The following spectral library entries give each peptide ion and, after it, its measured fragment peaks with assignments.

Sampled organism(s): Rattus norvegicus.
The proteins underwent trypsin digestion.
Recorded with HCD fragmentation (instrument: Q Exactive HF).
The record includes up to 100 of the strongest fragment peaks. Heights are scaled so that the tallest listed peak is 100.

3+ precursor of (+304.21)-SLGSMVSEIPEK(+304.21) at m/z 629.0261
x:120.081 ab:46
x:136.076 ab:9
x:141.103 ab:9
x:158.093 ab:6
x:159.092 ab:19
x:169.097 ab:17
x:170.060 ab:4
x:175.119 ab:31
x:183.113 ab:6
x:187.144 ab:7
x:189.087 ab:4
x:199.072 ab:8
x:199.108 ab:13
x:209.919 ab:6
x:215.139 ab:8
x:217.082 ab:11
x:227.103 ab:7
x:230.171 ab:27
x:231.113 ab:6
x:232.177 ab:4
x:233.181 ab:8
x:235.108 ab:6
x:242.150 ab:5
x:243.153 ab:9
x:244.093 ab:5
x:276.167 ab:10
x:282.182 ab:5
x:300.138 ab:6
x:304.023 ab:5
x:305.215 ab:24 annotation:cleaved tag
x:310.690 ab:5
x:323.225 ab:13
x:339.212 ab:18 annotation:y3^2
x:340.202 ab:6
x:346.140 ab:8
x:354.199 ab:6
x:388.288 ab:8
x:390.304 ab:4
x:392.247 ab:16 annotation:b1
x:404.284 ab:6
x:418.299 ab:11
x:434.258 ab:23
x:442.274 ab:4
x:448.789 ab:7
x:450.317 ab:7
x:451.320 ab:100 annotation:y1
x:484.326 ab:5
x:497.258 ab:5
x:498.323 ab:10
x:505.331 ab:14 annotation:b2
x:512.768 ab:6
x:522.358 ab:42
x:533.326 ab:12
x:535.306 ab:6
x:562.353 ab:38 annotation:b3
x:568.296 ab:8
x:570.333 ab:5
x:580.364 ab:32 annotation:y2
x:590.348 ab:18
x:596.863 ab:13
x:605.368 ab:4
x:605.869 ab:22
x:620.846 ab:6
x:621.390 ab:9 annotation:a4
x:621.426 ab:15
x:631.375 ab:32 annotation:b4-18
x:637.400 ab:10
x:648.384 ab:5
x:649.385 ab:83 annotation:b4
x:661.385 ab:18
x:662.410 ab:8
x:676.414 ab:5
x:677.416 ab:69 annotation:y3
x:681.379 ab:11
x:711.945 ab:4
x:732.458 ab:6
x:738.448 ab:7
x:749.485 ab:5
x:752.432 ab:13 annotation:a5
x:759.917 ab:7
x:762.415 ab:13 annotation:b5-18
x:773.914 ab:14
x:776.412 ab:57
x:780.426 ab:63 annotation:b5
x:810.423 ab:7
x:879.495 ab:13 annotation:b6
x:923.476 ab:11
x:948.516 ab:14 annotation:b7-18
x:966.526 ab:8 annotation:b7
x:986.528 ab:7
x:1006.518 ab:19
x:1024.528 ab:9
x:1077.558 ab:4 annotation:b8-18
x:1091.597 ab:9
x:1095.569 ab:8 annotation:b8
x:1096.538 ab:5
x:1097.539 ab:8
x:1100.553 ab:7
x:1101.556 ab:9
x:1102.559 ab:10
ID confidence: confident

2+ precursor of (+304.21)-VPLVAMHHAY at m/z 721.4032
x:120.081 ab:4
x:136.076 ab:3 annotation:immonium Y
x:136.087 ab:2
x:138.066 ab:3
x:158.093 ab:1
x:159.092 ab:2
x:166.062 ab:2
x:173.150 ab:1
x:174.153 ab:1
x:175.119 ab:7
x:176.160 ab:2
x:179.170 ab:2
x:181.109 ab:14 annotation:int HA-28
x:182.081 ab:2 annotation:y1
x:183.150 ab:5 annotation:int PL-28
x:198.088 ab:1
x:202.109 ab:3
x:209.104 ab:37 annotation:int HA
x:211.144 ab:9 annotation:int PL
x:214.109 ab:3
x:227.114 ab:5
x:230.171 ab:16
x:232.178 ab:2
x:233.180 ab:4
x:237.098 ab:1
x:241.112 ab:3 annotation:int MH-28
x:247.130 ab:6 annotation:int HH-28
x:248.194 ab:2
x:251.172 ab:3
x:253.119 ab:2 annotation:y2
x:258.099 ab:7
x:269.107 ab:4 annotation:int MH
x:275.125 ab:15 annotation:int HH
x:282.182 ab:2
x:303.121 ab:2
x:304.027 ab:7
x:304.231 ab:4
x:305.215 ab:29 annotation:cleaved tag
x:307.714 ab:2
x:310.213 ab:9 annotation:int PLV
x:323.225 ab:6
x:328.152 ab:6
x:340.144 ab:3 annotation:int AMH
x:346.163 ab:2 annotation:int HHA
x:353.256 ab:2
x:354.156 ab:5
x:357.248 ab:10
x:372.167 ab:3 annotation:y3-18
x:374.157 ab:2
x:374.233 ab:3
x:376.252 ab:2
x:376.288 ab:31 annotation:a1
x:381.250 ab:14 annotation:int PLVA
x:384.188 ab:2
x:388.155 ab:2
x:388.288 ab:5
x:390.178 ab:22 annotation:y3
x:390.304 ab:4
x:392.766 ab:4
x:403.280 ab:3
x:404.283 ab:100 annotation:b1
x:406.166 ab:4 annotation:int MHH
x:413.222 ab:1
x:414.280 ab:1
x:418.299 ab:5
x:420.241 ab:1
x:434.257 ab:2
x:436.291 ab:3
x:442.275 ab:2
x:451.320 ab:11
x:477.204 ab:3 annotation:int AMHH
x:492.199 ab:3
x:501.336 ab:2 annotation:b2
x:506.310 ab:2
x:508.342 ab:2
x:512.291 ab:6 annotation:int PLVAM
x:512.819 ab:2
x:526.816 ab:2 annotation:b7^2
x:527.238 ab:5 annotation:y4
x:538.353 ab:2
x:570.215 ab:1
x:581.349 ab:2
x:586.426 ab:4 annotation:a3
x:614.421 ab:31 annotation:b3
x:619.412 ab:2
x:621.354 ab:5
x:649.351 ab:7 annotation:int PLVAMH
x:685.495 ab:3 annotation:a4
x:713.489 ab:20 annotation:b4
x:729.315 ab:2 annotation:y6
x:758.413 ab:2
x:784.526 ab:40 annotation:b5
x:786.407 ab:2
x:857.445 ab:2
x:887.570 ab:4 annotation:a6
x:915.518 ab:1
x:915.567 ab:21 annotation:b6
x:1024.632 ab:1 annotation:a7
x:1038.520 ab:3 annotation:y9
x:1052.624 ab:2 annotation:b7
ID confidence: confident